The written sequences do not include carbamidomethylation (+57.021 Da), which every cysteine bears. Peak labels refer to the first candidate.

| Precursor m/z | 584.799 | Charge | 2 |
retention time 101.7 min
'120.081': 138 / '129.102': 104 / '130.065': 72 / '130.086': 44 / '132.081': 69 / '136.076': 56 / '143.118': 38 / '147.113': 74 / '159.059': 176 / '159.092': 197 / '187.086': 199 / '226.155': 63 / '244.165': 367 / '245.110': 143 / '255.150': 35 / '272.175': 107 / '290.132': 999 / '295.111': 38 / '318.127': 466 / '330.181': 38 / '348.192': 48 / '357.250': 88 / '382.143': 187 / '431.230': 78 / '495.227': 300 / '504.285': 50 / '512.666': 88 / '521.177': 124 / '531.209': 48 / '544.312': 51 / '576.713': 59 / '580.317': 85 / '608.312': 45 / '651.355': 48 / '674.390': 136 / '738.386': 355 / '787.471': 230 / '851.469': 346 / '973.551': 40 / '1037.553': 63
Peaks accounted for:
  147.113 y1
  244.165 y2
  357.250 y3
  504.285 y4
  651.355 y5
  738.386 y6
  851.469 y7
  1037.553 y8
  318.127 b2
  129.102 y1-H2O
  130.086 y1-NH3
  226.155 y2-H2O
  674.390 y6-CH4SO
  787.471 y7-CH4SO
  973.551 y8-CH4SO
  290.132 a2
  295.111 internal FM[+15.9949]
  330.181 internal ISF-H2O
  348.192 internal ISF
  382.143 internal SFM[+15.9949]
  495.227 internal ISFM[+15.9949]
  120.081 Imm-F
  159.092 Imm-W
Assignment: MWISFM[+15.9949]IPK [very strong]
Modifications: oxidation on M6
Elemental formula: C56H85N11O12S2
Monoisotopic mass: 1167.5821 Da
Matched intensity: 75%
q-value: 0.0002
Species: Trichoplusia ni
Measured neutral mass: 1167.583 Da

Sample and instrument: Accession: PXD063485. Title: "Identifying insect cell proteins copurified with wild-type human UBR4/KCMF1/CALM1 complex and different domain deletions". The analysed material came from Trichoplusia ni. Recorded for this sample: strain: High Five cells; material: purified recombinant human UBR4/KCMF1/CALM1 complex with copurified insect proteins; extract: HisTrap affinity and size-exclusion purification. The peptides result from digestion with trypsin. Instrument: Orbitrap Exploris 480; fragmentation: HCD.